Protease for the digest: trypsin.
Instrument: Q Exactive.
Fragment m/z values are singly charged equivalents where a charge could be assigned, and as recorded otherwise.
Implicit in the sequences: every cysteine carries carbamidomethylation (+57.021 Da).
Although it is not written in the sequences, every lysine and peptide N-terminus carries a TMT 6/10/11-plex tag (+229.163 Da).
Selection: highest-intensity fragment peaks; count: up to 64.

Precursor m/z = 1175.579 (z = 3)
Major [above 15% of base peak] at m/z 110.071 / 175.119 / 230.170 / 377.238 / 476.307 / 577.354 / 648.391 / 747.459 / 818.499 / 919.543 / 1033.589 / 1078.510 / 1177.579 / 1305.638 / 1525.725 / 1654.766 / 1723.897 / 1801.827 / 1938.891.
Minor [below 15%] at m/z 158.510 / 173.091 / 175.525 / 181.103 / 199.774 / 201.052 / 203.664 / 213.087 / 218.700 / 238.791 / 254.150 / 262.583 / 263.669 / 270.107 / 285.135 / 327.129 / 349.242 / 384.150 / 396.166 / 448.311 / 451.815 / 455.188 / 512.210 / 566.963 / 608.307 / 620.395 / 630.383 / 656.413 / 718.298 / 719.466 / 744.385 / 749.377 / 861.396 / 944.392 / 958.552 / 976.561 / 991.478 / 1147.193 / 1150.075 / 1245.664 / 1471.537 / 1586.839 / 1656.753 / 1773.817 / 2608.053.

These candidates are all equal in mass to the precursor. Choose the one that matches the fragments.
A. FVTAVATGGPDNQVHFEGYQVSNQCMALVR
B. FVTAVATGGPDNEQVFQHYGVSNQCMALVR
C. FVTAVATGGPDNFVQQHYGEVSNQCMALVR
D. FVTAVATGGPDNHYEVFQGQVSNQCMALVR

The answer is A.

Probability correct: 99%
Fragment matches:
175.12: y1
749.38: y6
991.48: y8
1078.51: y9
1177.58: y10
1305.64: y11
1525.73: y13
1654.77: y14
1801.83: y15
1938.89: y16
377.24: b1
476.31: b2
577.35: b3
648.39: b4
747.46: b5
818.50: b6
919.54: b7
976.56: b8
1033.59: b9
1245.66: b11
1586.84: b14
1723.90: b15
630.38: b4-H2O
958.55: b8-H2O
349.24: a1
448.31: a2
620.40: a4
719.47: a5
173.09: int TA
213.09: int PD
270.11: int GPD
285.14: int HF
327.13: int PDN
384.15: int GPDN
455.19: int PDNQ
110.07: H immonium
230.17: intact tag